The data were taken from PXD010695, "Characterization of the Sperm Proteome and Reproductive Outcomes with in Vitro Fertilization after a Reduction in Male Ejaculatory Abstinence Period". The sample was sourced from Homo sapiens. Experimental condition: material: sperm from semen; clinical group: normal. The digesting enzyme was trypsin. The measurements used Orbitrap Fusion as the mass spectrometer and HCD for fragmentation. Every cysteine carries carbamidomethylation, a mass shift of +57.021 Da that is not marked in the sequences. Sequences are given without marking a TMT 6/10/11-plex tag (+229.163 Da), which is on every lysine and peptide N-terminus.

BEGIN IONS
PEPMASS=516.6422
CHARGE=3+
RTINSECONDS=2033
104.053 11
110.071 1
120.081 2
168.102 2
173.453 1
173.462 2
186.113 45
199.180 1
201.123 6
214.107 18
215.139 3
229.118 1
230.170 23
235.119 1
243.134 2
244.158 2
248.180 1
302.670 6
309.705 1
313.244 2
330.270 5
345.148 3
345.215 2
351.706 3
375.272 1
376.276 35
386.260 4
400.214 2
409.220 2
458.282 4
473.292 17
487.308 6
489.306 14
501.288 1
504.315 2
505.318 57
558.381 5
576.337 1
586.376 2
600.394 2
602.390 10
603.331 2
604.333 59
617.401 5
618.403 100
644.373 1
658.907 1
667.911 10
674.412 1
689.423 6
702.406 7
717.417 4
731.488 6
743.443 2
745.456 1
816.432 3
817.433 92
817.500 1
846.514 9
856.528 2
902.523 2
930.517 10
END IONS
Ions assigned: {"376.276": "y1", "505.318": "y2", "618.403": "y3", "309.705": "y3++", "846.514": "y5", "458.282": "b2", "702.406": "b4", "930.517": "b6", "487.308": "y2-H2O", "244.158": "y2-H2O++", "600.394": "y3-H2O", "674.412": "a4", "902.523": "a6", "120.081": "immonium F", "230.170": "tag ion"}
Top candidate: DLPFVEIEK (uncertain) or DLPFVEEIK (outside chance)
Two adjacent residues could be the other way round.